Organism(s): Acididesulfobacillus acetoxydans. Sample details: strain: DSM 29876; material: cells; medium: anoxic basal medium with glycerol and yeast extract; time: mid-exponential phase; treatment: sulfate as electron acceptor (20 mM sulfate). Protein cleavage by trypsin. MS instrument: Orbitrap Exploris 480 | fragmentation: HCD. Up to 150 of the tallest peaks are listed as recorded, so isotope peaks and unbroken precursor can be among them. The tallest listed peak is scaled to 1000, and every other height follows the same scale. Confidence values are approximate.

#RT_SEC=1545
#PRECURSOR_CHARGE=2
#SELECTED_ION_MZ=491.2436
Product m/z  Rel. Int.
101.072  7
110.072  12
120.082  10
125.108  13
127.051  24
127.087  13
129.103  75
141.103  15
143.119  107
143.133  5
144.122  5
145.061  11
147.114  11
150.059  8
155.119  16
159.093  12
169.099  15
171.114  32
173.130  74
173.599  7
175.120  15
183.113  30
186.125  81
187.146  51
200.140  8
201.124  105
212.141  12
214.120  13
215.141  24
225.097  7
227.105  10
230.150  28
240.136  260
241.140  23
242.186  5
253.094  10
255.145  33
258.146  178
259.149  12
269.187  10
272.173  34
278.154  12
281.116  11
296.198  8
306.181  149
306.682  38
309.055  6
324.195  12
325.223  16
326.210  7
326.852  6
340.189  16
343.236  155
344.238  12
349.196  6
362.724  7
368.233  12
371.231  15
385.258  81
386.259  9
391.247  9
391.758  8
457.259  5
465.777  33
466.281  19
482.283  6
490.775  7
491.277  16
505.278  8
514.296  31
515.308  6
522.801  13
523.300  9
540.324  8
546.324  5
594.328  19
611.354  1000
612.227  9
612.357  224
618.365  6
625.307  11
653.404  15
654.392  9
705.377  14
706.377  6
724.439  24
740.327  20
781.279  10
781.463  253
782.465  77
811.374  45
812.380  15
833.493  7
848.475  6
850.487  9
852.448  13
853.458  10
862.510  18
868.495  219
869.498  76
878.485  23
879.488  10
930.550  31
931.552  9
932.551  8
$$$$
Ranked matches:
- GLADEFMAK, 0.90
PTMs: none
Elemental formula: C43H68N10O14S
Intensity explained: 10%
Protein: FAD dependent oxidoreductase (DEACI_2803, A0A8S0W4I1)
Position in protein: 5-13
Measured neutral mass: 980.473 Da
Order taken from the database: G1-L2, E5-F6, M7-A8
Fragment assignments:
m/z 120.082: immonium F
m/z 129.103: y1-H2O
m/z 143.119: a2
m/z 144.122: a2 13C
m/z 147.114: y1
m/z 171.114: b2
m/z 200.140: y2-H2O
m/z 201.124: y2-NH3
m/z 349.196: y3
m/z 625.307: y5
m/z 740.327: y6
m/z 811.374: y7
m/z 812.380: y7 13C
Probably mixed in: LSGLPELPR, 2+, precursor 491.29. Ions: y1 175.120, b3 258.146, y2 272.173, b4 371.231, y3 385.258, y5 611.354, y6 724.439, y7 781.463, y8 868.495